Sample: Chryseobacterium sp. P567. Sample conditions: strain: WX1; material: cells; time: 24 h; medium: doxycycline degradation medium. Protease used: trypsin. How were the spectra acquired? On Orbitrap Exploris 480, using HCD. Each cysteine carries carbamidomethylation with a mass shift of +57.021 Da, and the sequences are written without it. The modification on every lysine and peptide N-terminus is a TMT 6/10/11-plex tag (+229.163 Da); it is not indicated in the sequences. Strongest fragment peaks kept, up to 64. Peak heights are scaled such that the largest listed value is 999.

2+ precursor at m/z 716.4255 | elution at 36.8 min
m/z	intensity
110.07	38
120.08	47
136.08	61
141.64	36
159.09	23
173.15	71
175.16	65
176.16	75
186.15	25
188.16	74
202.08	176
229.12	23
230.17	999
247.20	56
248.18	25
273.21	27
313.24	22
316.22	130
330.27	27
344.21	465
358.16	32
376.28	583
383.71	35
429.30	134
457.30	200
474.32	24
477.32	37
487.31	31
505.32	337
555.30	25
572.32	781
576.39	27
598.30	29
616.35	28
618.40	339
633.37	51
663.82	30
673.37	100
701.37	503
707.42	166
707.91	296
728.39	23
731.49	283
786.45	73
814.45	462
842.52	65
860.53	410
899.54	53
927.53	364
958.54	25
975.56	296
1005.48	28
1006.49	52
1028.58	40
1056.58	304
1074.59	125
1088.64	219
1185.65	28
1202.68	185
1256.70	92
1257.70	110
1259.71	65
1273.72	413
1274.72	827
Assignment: NLDELLEK
Estimated confidence: very likely, 90%
Competing matches: NIDELLEK [long shot, 10%]
Mass alone cannot separate the I and L versions.
Modifications: only the fixed ones
Molecular formula: C58[13C]8H112N12[15N]2O20
Precursor error: -1.5 ppm
Explained intensity: 72%
Backbone bonds with an ion: 7 of 7
Precursor neutral mass: 1430.836 Da
Peak annotations under the best match:
229.12	int LD
230.17	tag ion
316.22	a1
344.21	b1
358.16	int LDE
376.28	y1
429.30	a2
457.30	b2
487.31	y2-H2O
505.32	y2
555.30	b3-NH3
572.32	b3
618.40	y3
673.37	a4
701.37	b4
707.42	precursor-H2O²⁺
707.91	precursor-NH3²⁺
731.49	y4
786.45	a5
814.45	b5
842.52	y5-H2O
860.53	y5
899.54	a6
927.53	b6
958.54	y6-NH3
975.56	y6
1028.58	a7
1056.58	b7
1088.64	y7